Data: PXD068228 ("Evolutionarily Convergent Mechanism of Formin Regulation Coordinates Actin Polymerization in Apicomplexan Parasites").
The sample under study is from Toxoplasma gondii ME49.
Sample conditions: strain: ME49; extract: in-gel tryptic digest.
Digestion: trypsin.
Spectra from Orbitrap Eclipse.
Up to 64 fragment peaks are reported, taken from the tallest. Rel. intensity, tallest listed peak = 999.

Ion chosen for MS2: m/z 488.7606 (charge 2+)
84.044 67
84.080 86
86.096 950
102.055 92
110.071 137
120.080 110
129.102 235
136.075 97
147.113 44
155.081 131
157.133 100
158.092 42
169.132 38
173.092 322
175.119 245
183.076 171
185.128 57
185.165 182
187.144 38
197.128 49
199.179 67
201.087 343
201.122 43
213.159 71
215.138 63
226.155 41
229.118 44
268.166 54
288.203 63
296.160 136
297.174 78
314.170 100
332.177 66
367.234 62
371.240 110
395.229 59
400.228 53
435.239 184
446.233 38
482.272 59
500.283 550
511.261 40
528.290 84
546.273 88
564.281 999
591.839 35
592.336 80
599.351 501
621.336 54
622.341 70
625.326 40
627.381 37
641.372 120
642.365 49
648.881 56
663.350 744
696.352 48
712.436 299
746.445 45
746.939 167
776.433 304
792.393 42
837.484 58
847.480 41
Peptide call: EALVEM[+15.9949]LR
Estimated probability: 0.99
Other candidates: none found
Chemical formula: C41H73N11O14S | Monoisotopic mass: 975.5059 Da | Intensity explained: 73% | Cleavages seen: 6 of 7 | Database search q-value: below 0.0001 | Protein: Helicase associated domain (Ha2) protein (TGME49_318440, A0A125YMN8) | Location: 1771-1778 | Organism: Toxoplasma gondii | Neutral mass: 975.507 Da | Order not fixed by the main ion series: E1-A2
Interpreted peaks:
84.044 67 imm(E-H2O)
84.080 86 n/a
86.096 950 imm(L/I)
102.055 92 a1
110.071 137 n/a
120.080 110 n/a
129.102 235 n/a
136.075 97 n/a
147.113 44 n/a
155.081 131 n/a
157.133 100 internal AL-CO
158.092 42 y1-NH3
169.132 38 n/a
173.092 322 a2
175.119 245 y1
183.076 171 b2-H2O
185.128 57 internal AL
185.165 182 internal LV-CO
187.144 38 n/a
197.128 49 n/a
199.179 67 n/a
201.087 343 b2
201.122 43 internal VE-CO
213.159 71 internal LV
215.138 63 n/a
226.155 41 n/a
229.118 44 internal VE
268.166 54 n/a
288.203 63 y2
296.160 136 b3-H2O
297.174 78 n/a
314.170 100 b3
332.177 66 y5²⁺
367.234 62 n/a
371.240 110 y3-CH4SO
395.229 59 b4-H2O
400.228 53 n/a
435.239 184 y3
446.233 38 n/a
482.272 59 n/a
500.283 550 y4-CH4SO
511.261 40 n/a
528.290 84 n/a
546.273 88 y4-H2O
564.281 999 y4
591.839 35 n/a
592.336 80 n/a
599.351 501 y5-CH4SO
621.336 54 n/a
622.341 70 n/a
625.326 40 n/a
627.381 37 n/a
641.372 120 n/a
642.365 49 n/a
648.881 56 n/a
663.350 744 y5
696.352 48 n/a
712.436 299 y6-CH4SO
746.445 45 n/a
746.939 167 n/a
776.433 304 y6
792.393 42 n/a
837.484 58 n/a
847.480 41 n/a